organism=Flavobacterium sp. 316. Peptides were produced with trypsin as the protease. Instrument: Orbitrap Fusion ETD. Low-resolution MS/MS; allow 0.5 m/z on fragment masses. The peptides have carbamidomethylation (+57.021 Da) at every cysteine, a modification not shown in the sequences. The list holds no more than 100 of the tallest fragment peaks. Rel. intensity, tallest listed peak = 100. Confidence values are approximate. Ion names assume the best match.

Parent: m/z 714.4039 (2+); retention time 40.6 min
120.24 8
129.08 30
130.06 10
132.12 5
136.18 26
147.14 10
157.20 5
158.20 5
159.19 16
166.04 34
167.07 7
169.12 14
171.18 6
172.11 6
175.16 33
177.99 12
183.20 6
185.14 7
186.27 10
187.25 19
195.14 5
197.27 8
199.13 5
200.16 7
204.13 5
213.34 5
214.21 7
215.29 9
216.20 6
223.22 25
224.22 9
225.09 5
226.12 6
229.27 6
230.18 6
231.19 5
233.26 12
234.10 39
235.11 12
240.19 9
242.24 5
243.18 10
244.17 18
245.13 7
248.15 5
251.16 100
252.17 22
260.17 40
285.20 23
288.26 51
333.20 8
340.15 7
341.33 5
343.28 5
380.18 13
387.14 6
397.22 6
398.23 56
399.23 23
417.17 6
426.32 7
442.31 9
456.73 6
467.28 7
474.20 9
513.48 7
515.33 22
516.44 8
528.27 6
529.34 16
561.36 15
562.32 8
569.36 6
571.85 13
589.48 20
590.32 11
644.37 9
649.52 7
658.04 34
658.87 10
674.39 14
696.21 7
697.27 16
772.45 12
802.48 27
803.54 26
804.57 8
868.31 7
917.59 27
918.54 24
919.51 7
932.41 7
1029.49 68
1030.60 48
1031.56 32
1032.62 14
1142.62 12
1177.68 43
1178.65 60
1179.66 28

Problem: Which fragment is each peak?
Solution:
m/z 175.16: y1 +R
m/z 417.17: y3 +LE
m/z 474.20: y4 +G
m/z 561.36: y5 +S
m/z 674.39: y6 +I
m/z 802.48: y7 +K
m/z 917.59: y8 +D
m/z 1030.60: y9 +L
m/z 1177.68: y10 +F
m/z 589.48: y10++
m/z 658.04: y11++ +H
m/z 251.16: b2 +LH
m/z 398.23: b3 +F
m/z 157.20: y1-H2O
m/z 380.18: b3-H2O
m/z 223.22: a2
m/z 1031.56: y9 iso1

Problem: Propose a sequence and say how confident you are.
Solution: LHFLDKISGLER, 0.99

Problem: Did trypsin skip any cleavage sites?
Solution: The peptide has 1, after K6.

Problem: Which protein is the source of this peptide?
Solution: Por secretion system C-terminal sorting domain-containing protein (NU08_4542, A0A444VSI7, Flavobacterium anhuiense), residues 2039 to 2050; number of other genes with the same peptide: 1.

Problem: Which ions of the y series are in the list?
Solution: y1, y3, y4, y5, y6, y7, y8, y9, y10 and y11.

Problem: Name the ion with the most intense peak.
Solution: m/z 251.16 is labelled b2, which refers to the first 2 residues (LH), charge 1+.